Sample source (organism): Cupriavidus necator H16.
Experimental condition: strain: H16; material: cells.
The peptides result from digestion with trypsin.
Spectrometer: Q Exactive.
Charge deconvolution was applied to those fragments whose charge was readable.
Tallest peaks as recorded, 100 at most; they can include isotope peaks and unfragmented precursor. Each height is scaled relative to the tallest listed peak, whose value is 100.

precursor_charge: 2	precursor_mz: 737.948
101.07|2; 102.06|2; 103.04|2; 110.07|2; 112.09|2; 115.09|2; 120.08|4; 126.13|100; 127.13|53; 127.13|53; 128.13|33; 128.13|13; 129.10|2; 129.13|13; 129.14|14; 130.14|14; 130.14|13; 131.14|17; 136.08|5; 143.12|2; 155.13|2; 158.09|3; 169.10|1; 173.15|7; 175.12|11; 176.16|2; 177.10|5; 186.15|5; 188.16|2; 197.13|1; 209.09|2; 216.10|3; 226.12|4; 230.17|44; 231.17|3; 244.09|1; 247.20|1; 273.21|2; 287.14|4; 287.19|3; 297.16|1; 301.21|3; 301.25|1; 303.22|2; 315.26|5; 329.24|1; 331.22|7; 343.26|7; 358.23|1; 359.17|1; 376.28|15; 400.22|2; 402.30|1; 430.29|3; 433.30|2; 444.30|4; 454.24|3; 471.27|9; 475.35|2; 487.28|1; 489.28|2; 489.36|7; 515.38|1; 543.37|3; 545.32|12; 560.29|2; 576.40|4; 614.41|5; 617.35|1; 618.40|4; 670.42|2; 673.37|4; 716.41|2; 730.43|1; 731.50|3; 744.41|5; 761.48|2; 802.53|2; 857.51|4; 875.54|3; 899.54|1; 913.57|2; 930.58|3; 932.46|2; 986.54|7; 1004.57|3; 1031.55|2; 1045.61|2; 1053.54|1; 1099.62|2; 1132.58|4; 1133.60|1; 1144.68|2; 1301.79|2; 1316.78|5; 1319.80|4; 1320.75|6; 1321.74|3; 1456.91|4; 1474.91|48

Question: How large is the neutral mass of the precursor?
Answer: The expression (m/z − 1.00728) × 2 evaluates to 1473.881 Da.

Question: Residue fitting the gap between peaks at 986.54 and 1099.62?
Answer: A difference of 113.08 is observed; it matches leucine or isoleucine (L/I), residue mass 113.08.

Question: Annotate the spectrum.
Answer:
- 376.28: y1
- 489.36: y2
- 618.40: y3
- 802.53: y5
- 930.58: y6
- 1045.61: y7
- 1144.68: y8
- 331.22: b1
- 430.29: b2
- 545.32: b3
- 673.37: b4
- 744.41: b5
- 986.54: b7
- 1099.62: b8
- 303.22: a1
- 402.30: a2
- 716.41: a5
- 101.07: imm(Q)
- 102.06: imm(E)
- 230.17: whole tag
- 126.13: reporter ion
- 127.13: reporter ion
- 127.13: reporter ion
- 128.13: reporter ion
- 128.13: reporter ion
- 129.13: reporter ion
- 129.14: reporter ion
- 130.14: reporter ion
- 130.14: reporter ion
- 131.14: reporter ion
- 231.17: whole tag M+1

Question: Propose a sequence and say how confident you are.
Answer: (+229.16)-TVDQALEIK(+229.16) (prob. 0.99)